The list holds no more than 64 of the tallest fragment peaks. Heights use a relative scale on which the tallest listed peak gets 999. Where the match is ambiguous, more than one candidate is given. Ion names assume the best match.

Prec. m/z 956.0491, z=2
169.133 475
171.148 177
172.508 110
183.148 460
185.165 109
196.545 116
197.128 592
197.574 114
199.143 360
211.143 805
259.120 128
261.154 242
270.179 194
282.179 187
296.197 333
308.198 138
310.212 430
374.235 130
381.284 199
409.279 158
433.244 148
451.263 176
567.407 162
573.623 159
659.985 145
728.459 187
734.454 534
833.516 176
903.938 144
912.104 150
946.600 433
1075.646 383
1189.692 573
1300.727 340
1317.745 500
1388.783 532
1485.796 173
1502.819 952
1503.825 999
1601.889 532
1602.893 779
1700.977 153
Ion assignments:
PV-CO internal 169.13
VV-CO internal 171.15
a2 183.15
PV internal 197.13
VV internal 199.14
b2 211.14
LVG internal 270.18
PVV internal 296.20
b3 310.21
a4 381.28
b4 409.28
y3 451.26
y6 734.45
y7 833.52
y8 946.60
y9 1075.65
y10 1189.69
y11-NH3 1300.73
y11 1317.75
y12 1388.78
y13-NH3 1485.80
y13 1502.82
y13 isotope 1503.83
y14 1601.89
y14 isotope 1602.89
y15 1700.98
Suggested sequence: LPVVNAQNELVGLITFR[+28.0313]
Probability correct: 0.85
Modifications: dimethylation on R17
Chemical formula: C88H147N23O24
Theoretical neutral mass: 1910.0989 Da
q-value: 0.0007
From protein: Inosine-5'-monophosphate dehydrogenase (guaB, A5FHS6)
Order not shown by the fragments: L1-P2, G12-I14, T15-R17

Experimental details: The biological material was derived from Flavobacterium johnsoniae UW101. Conditions of this sample: strain: UW101; material: soluble fraction; extract: SDS-PAGE gel bands, trypsin digest. Protease for the digest: trypsin. MS instrument: Orbitrap Fusion Lumos.